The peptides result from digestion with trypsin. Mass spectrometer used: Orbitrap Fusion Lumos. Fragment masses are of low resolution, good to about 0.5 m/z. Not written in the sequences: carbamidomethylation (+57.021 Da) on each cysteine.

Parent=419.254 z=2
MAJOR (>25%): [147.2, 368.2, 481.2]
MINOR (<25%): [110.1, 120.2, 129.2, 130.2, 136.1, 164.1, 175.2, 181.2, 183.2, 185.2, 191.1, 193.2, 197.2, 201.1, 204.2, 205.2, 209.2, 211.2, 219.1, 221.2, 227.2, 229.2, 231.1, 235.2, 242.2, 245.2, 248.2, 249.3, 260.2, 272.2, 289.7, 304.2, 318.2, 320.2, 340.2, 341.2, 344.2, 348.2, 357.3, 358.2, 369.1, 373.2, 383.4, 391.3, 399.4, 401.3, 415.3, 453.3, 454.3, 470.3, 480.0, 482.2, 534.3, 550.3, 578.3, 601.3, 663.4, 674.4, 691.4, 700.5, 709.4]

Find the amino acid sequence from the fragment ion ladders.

The neutral mass is 836.493 Da for the 2+ precursor at m/z 419.254.

In the y series, reading runs from the C-terminus and begins at water plus a proton (19.018):
y1 147.2: +128.2 = K/Q
y2 260.2: +113.0 = L/I
y3 357.3: +97.1 = P
y(n) 674.4: +317.1 = a gap (could be M + W, in either order)
The gap from the last y ion to the whole peptide (MH+) is 163.1, which corresponds to perhaps Y

Start at 1.007 (a proton) and follow the b series from the N-terminus:
b1 164.1: +163.1 = perhaps Y
b2 221.2: +57.1 = G
b3 368.2: +147.0 = F
b4 481.2: +113.0 = L/I
b5 578.3: +97.1 = P
b6 691.4: +113.1 = L/I
Taking water and the last b ion from MH+ leaves 128.1 = K/Q

Partial sequence: <163.1>GFLPL(K/Q). L = Leu or Ile.

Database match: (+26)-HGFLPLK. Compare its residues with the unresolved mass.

(+26)-H accounts for the 163.1 gap (calc. 163.075).
Its calculated mass is 836.491 Da, and the precursor gives 836.493.

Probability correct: 0.90
Labelled peaks: {"110.1": "Imm-H", "120.2": "Imm-F", "129.2": "y1-H2O", "130.2": "y1-NH3", "136.1": "a1", "147.2": "y1", "164.1": "b1", "221.2": "b2", "260.2": "y2", "289.7": "b5++", "340.2": "a3", "357.3": "y3", "358.2": "y3 isotope", "368.2": "b3", "369.1": "b3 isotope", "453.3": "y4-NH3 or a4", "481.2": "b4", "482.2": "b4 isotope", "578.3": "b5", "663.4": "a6", "674.4": "y6", "691.4": "b6"}